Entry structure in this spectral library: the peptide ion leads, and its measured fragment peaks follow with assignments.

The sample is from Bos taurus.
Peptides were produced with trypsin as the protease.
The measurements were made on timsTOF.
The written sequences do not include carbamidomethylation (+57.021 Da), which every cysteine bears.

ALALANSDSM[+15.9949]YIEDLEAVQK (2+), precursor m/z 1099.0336
256.164   2 [b3], 257.120   2, 258.145   3 [y2-NH3], 275.168   1 [y2], 283.181   3, 299.204   2
354.216   2, 369.257   3 [b4], 396.268   2, 411.227   2, 412.285   1, 431.263   3
440.288   6 [b5], 445.270   4 [y4], 446.270   7, 458.225   2, 484.292   2, 485.305   1
525.178   2, 545.352   2, 553.306   2, 554.332   3 [b6], 574.318   6 [y5], 588.262   2
593.300   2, 597.350   2, 612.848   2, 613.358   2, 614.373   1, 623.355   3 [b7-H2O]
641.358   2 [b7], 642.364   2, 657.268   1, 667.583   1, 668.346   2, 669.406   2 [y6-H2O]
687.402   2 [y6], 728.425   2, 730.322   1, 731.870   2, 736.287   3, 738.376   1 [b8-H2O]
742.410   2, 756.386   3 [b8], 770.314   2, 802.427   15 [y7], 812.898   3, 814.363   2
826.386   2 [b9-NH3], 826.919   2, 834.396   1, 843.406   3 [b9], 858.469   2, 879.900   3
885.433   2, 892.940   3, 898.988   4, 931.466   11 [y8], 936.567   2, 939.457   2 [y17-CH4SO(2+)]
952.508   2, 971.467   5 [y17(2+)], 972.444   4 [b10-H2O], 972.963   2, 981.362   2, 984.612   1
990.453   5 [b10], 997.966   3 [y18-H2O(2+)], 1004.541   1, 1027.481   2, 1045.561   3, 1058.979   2
1060.504   6, 1065.592   2, 1067.022   2, 1067.527   6, 1068.079   4, 1072.523   1
1073.490   3, 1074.020   2, 1084.524   3, 1090.519   12 [precursor-NH3(2+)], 1091.476   3, 1092.033   4
1101.540   4, 1103.566   1, 1123.553   3, 1125.512   3, 1164.622   1, 1207.656   2
1210.648   1, 1310.760   7, 1557.711   1, 1645.729   2, 2012.930   12 [y18], 2195.184   52
2197.062   100 [precursor]
Reliability: 99%

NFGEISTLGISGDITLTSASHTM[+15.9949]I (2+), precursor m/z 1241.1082
250.095   2, 256.136   3, 387.143   2, 448.181   5 [b4], 457.211   2, 555.229   1
561.267   6 [b5], 563.258   2, 583.374   2, 604.267   3 [y5], 614.264   2, 630.282   2 [b6-H2O]
631.264   2 [b6-NH3], 648.289   3 [b6], 675.310   1 [y6], 688.354   2, 696.296   2, 714.321   4
718.558   2, 732.307   5 [b7-NH3], 748.387   2, 762.349   2 [y7], 764.341   2, 773.385   2
789.350   2, 826.413   2, 827.384   1, 835.440   2, 844.414   7 [b8-H2O], 845.387   1 [y8-H2O]
852.447   1, 862.428   9 [b8], 863.386   9 [y8], 865.384   2, 867.395   2, 919.445   3 [b9]
920.436   3, 920.460   1, 976.489   3 [y9], 977.475   4, 981.510   2, 986.525   2
989.501   1, 1006.463   1, 1015.535   2, 1018.515   2, 1032.529   13 [b10], 1037.123   1
1077.522   9 [y10], 1079.550   1, 1081.527   2, 1110.538   2 [y22(2+)], 1111.060   2, 1119.483   2
1119.572   1 [b11], 1121.527   2, 1149.590   2, 1176.051   7, 1184.109   2 [y23(2+)], 1190.613   2 [y11]
1209.610   2, 1220.081   3, 1224.105   2, 1244.186   1, 1244.840   1, 1362.654   2 [y13]
1405.684   4, 1470.720   3, 1505.742   2 [b15], 1619.788   4 [y16], 1621.808   3, 2464.196   15
2481.207   100 [precursor]
Reliability: 99%

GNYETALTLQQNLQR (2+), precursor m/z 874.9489
303.178   13 [y2], 369.209   10, 406.170   10, 408.186   11, 414.233   8, 436.177   15
448.147   4, 449.151   17, 464.168   11, 471.191   12, 474.158   9, 513.277   11 [y4-NH3]
516.780   9, 517.716   8, 525.978   4, 526.158   3, 530.287   11, 537.224   10
547.212   28 [b5-H2O], 549.199   19, 563.810   10, 565.226   27 [b5], 583.211   11, 602.224   11
618.241   20 [b6-H2O], 620.692   10, 629.349   6, 636.258   10 [b6], 646.351   17, 651.800   7
658.361   27 [y5], 685.735   19, 687.720   7, 687.745   6, 698.382   16, 704.317   3
715.312   13, 722.339   11, 722.373   7, 732.310   19 [b7-NH3], 732.683   3, 733.333   12
742.783   9, 744.338   10, 750.352   6, 761.396   7, 763.591   9, 786.419   49 [y6]
787.446   10, 789.408   12 [y13(2+)], 797.366   13, 832.379   22 [b8-H2O], 832.669   10, 834.401   5
850.391   19 [b8], 858.433   8, 865.921   13, 866.087   16, 867.433   12, 869.469   9
876.884   4, 899.497   100 [y7], 946.455   12 [b9-NH3], 983.519   9 [y8-NH3], 1000.514   11, 1000.559   58 [y8]
1113.630   48 [y9], 1115.625   8, 1184.688   10 [y10], 1186.683   10, 1285.729   9 [y11], 1285.774   3
1403.708   8, 1414.739   17 [y12]
Reliability: 99%

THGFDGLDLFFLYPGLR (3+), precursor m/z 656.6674
267.149   3, 294.144   4, 295.141   4 [internal-FF], 327.053   5, 364.654   6, 381.696   4
389.114   4, 401.006   4, 411.100   4, 422.181   12 [b8(2+)], 425.248   33 [y4-NH3], 426.013   4
431.959   4, 442.274   76 [y4], 443.306   3, 444.927   4, 456.395   5, 456.711   6
464.730   4, 480.491   4, 482.469   3, 487.085   4, 491.358   9, 494.391   7
502.469   5, 511.915   6, 513.045   4, 521.137   5, 522.587   6, 525.390   5
531.495   5, 531.904   4, 535.750   6, 538.462   5, 542.862   4, 548.022   5
551.859   5, 552.749   5, 552.764   4, 554.271   4, 556.395   3, 561.411   4
561.746   5, 563.888   4, 565.354   4, 566.542   4, 567.406   5, 574.924   4
575.451   4, 575.805   5, 578.336   6, 583.412   5, 584.387   4, 584.535   4
585.819   5, 587.324   5, 589.314   4, 598.529   4, 602.516   4, 604.094   4
605.334   100 [y5], 606.296   5, 615.243   21 [b6], 618.170   4, 618.229   6, 626.291   3
627.982   5, 644.332   4, 651.219   6, 651.900   5, 689.562   5, 691.324   4
692.359   4, 718.416   81 [y6], 724.755   4, 728.328   4 [b7], 729.330   6, 750.064   4
777.351   4, 808.344   5, 835.308   4, 843.356   82 [b8], 847.494   4, 863.423   8
864.313   5, 865.481   87 [y7], 911.411   4, 911.449   4, 925.919   4, 956.435   49 [b9]
972.331   5, 1012.545   13 [y8], 1013.557   18, 1025.549   4, 1067.248   4, 1075.517   5
1103.510   17 [b10], 1230.531   4, 1250.601   5, 1251.586   12
Reliability: 99%